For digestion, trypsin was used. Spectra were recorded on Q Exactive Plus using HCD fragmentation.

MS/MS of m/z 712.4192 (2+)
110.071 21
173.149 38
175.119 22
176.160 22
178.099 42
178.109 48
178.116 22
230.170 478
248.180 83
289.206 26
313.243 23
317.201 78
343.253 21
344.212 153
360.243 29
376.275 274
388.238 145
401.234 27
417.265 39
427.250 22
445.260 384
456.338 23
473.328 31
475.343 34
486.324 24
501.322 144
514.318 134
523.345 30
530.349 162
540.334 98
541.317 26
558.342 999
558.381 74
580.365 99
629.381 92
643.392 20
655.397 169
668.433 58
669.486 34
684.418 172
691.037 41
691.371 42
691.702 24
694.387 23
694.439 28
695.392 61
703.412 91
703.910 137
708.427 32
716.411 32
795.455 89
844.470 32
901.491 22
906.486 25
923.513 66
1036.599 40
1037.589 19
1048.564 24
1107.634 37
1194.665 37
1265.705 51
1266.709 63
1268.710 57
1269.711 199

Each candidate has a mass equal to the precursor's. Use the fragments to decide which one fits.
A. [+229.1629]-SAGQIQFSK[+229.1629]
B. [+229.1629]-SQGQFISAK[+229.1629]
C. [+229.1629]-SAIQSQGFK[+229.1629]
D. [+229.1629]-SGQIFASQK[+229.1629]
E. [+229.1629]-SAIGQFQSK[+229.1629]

Answer: C
b and y ion matches: 7 for A, 5 for B, 16 for C, 4 for D and 9 for E.

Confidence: very high
Assigned peaks:
230.170,tag ion
289.206,a1
317.201,b1
360.243,a2
376.275,y1
388.238,b2
473.328,a3
501.322,b3
523.345,y2
580.365,y3
629.381,b4
703.412,precursor-H2O++
703.910,precursor-NH3++
708.427,y4
716.411,b5
795.455,y5
844.470,b6
901.491,b7
906.486,y6-NH3
923.513,y6
1036.599,y7
1048.564,b8
1107.634,y8